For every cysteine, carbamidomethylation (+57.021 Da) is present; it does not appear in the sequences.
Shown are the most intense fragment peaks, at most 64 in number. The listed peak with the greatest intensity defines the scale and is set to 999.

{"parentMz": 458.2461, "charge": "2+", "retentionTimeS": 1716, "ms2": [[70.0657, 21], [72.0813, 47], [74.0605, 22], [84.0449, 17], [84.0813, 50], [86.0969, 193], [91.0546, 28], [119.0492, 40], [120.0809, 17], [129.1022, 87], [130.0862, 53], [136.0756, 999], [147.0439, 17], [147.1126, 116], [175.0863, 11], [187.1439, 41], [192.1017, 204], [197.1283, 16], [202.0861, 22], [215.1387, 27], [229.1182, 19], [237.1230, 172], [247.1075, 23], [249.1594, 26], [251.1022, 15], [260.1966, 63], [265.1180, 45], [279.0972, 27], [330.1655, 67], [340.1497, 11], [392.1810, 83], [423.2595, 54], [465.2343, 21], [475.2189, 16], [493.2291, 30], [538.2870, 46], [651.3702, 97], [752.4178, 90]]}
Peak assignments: 136.0756 immonium Y | 86.0969 immonium L/I | 237.1230 a2 | 147.1126 y1 | 651.3702 y5 | 752.4178 y6 | 129.1022 y1-H2O | 392.1810 int LDY | 330.1655 int TLD | 260.1966 y2 | 423.2595 y3 | 130.0862 y1-NH3 | 84.0813 immonium K-NH3 | 538.2870 y4 | 265.1180 b2 | 187.1439 int TL-CO | 493.2291 b4 | 279.0972 int DY | 215.1387 int TL | 247.1075 b2-H2O | 74.0605 immonium T | 465.2343 a4 | 229.1182 int LD | 475.2189 b4-H2O | 197.1283 int TL-H2O | 251.1022 int DY-CO
Peptide call: YTLDYIK - confident
Chemical formula: C44H66N8O13 | Theoretical neutral mass: 914.4749 Da | Matched intensity: 84% | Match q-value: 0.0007 | Source protein: IMP dehydrogenase (Cthe_0681, A3DD87) | Order not fixed by the main ion series: none

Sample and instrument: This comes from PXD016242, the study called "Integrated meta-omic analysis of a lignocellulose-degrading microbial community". Experimental condition: organism: SEM1b microbial consortium (Ruminiclostridium thermocellum, Coprothermobacter proteolyticus, Methanothermobacter thermautotrophicus and others); material: cells from culture; medium: spruce cellulose medium; time: 23 h. The peptides come from proteins digested with trypsin. Instrument used: Q Exactive. Fragmentation used: HCD.